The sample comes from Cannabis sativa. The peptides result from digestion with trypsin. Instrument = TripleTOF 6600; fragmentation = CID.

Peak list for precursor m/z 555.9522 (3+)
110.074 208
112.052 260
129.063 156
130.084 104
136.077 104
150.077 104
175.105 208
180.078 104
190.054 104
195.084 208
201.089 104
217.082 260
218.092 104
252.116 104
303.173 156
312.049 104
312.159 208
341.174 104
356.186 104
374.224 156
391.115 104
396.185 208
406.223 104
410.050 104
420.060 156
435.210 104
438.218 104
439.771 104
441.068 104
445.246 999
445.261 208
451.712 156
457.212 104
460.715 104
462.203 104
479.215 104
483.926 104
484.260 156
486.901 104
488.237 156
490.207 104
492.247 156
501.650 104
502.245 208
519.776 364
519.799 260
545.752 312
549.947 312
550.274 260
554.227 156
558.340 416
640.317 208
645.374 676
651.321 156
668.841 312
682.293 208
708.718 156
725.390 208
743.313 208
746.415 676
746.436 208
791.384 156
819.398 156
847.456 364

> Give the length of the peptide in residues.
Its length is 17 residues.

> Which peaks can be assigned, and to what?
{"110.07": "Imm-H", "217.08": "b2", "303.17": "y3", "312.16": "b3-H2O", "445.25": "y5", "451.71": "b9-H2O++", "460.72": "b9++", "483.93": "y15+++", "484.26": "y10-NH3++", "545.75": "b11-H2O++", "549.95": "parent-H2O+++", "550.27": "parent-NH3+++", "558.34": "y6", "640.32": "y13++", "645.37": "y7", "668.84": "y14++", "725.39": "y15++", "746.42": "y8", "847.46": "y9"}

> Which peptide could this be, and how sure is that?
  DTIGHGTHTTSIAAGAR, probability 99%